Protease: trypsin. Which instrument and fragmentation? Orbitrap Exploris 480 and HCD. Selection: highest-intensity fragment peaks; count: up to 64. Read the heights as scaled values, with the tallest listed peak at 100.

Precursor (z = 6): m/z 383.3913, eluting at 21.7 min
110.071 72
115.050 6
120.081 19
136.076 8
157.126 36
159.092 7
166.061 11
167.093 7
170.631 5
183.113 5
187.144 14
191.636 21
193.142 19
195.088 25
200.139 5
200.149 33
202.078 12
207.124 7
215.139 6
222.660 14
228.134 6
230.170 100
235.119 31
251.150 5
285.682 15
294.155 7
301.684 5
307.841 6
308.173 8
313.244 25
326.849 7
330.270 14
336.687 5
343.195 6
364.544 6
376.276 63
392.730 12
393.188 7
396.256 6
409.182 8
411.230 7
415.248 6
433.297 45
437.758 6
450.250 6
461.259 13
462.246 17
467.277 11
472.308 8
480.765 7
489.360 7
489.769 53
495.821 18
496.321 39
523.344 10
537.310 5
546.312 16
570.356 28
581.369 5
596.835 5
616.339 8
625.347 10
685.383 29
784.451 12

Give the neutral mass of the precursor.
Using (m/z − 1.00728) × 6, the mass is 2294.304 Da.

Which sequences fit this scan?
{"NK(+229.16)PHLNIGTIGHVDHGK(+229.16)": 0.99}

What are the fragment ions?
376.276 y1, 433.297 y2, 570.356 y3, 285.682 y3^2, 685.383 y4, 343.195 y4^2, 784.451 y5, 392.730 y5^2, 461.259 y6^2, 307.841 y6^3, 489.769 y7^2, 326.849 y7^3, 546.312 y8^2, 364.544 y8^3, 596.835 y9^2, 625.347 y10^2, 472.308 b2, 467.277 b6^2, 480.765 y7-H2O^2, 537.310 y8-H2O^2, 616.339 y10-H2O^2, 167.093 internal-GH-CO, 187.144 internal-TI-CO, 195.088 internal-GH, 200.139 internal-LN-CO, 207.124 internal-PH-CO, 215.139 internal-TI, 228.134 internal-LN, 235.119 internal-PH, 251.150 internal-HL, 294.155 internal-GHV, 308.173 internal-IGH, 409.182 internal-GHVD, 462.246 internal-PHLN, 110.071 imm. H, 230.170 intact tag

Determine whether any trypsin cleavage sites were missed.
Zero missed sites.